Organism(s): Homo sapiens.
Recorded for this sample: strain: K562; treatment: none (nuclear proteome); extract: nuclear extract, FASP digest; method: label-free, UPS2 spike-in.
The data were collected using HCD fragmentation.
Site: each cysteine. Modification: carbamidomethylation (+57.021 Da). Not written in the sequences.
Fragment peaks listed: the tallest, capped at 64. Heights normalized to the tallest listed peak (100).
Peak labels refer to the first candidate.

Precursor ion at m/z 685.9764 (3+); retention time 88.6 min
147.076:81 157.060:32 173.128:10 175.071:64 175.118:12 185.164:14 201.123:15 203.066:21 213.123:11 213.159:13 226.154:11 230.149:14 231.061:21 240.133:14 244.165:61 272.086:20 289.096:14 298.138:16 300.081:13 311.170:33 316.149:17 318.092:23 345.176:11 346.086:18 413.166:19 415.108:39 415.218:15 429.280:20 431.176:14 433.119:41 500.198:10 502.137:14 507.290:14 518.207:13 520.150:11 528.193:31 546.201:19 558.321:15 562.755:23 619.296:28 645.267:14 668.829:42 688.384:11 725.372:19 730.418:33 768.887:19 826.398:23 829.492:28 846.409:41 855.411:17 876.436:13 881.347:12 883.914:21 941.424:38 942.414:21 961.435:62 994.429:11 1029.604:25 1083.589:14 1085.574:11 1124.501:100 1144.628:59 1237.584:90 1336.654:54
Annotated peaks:
y_2 +PK 244.165
y_4 +GK 429.280
y_5 +E 558.321
y_7 +CQ 846.409
y_8 +D 961.435
y_9 +Y 1124.501
y_9++ 562.755
y_10 +L 1237.584
y_10++ 619.296
y_11 +V 1336.654
y_11++ 668.829
y_12++ +I 725.372
y_13++ +S 768.887
y_14++ +D 826.398
y_15++ +D 883.914
y_16++ +D 941.424
b_2 +SS 175.071
b_5 +DDD 520.150
y_2-H2O 226.154
b_2-H2O 157.060
b_3-H2O 272.086
b_5-H2O 502.137
a_2 147.076
int. SI-CO 173.128
int. IV-CO 185.164
int. SI 201.123
int. SD 203.066
int. IV 213.159
int. DD 231.061
int. CQ 289.096
int. DSI-H2O 298.138
int. SDD-H2O 300.081
int. DSI 316.149
int. SDD 318.092
int. DDD 346.086
int. DSIV 415.218
int. DDSI 431.176
int. SDDD 433.119
Assignment: SSDDDSIVLYDCQEGKPK (confidence 99%)
Formula: C85H134N22O35S
Calculated mass: 2054.9103 Da
Bonds covered: 13 of 17
Source protein: WD repeat-containing protein 82 (WDR82, Q6UXN9)
Location: 39-56
Neutral mass: 2054.907 Da
Residues whose order the peaks leave open: C12-Q13, G15-K16, P17-K18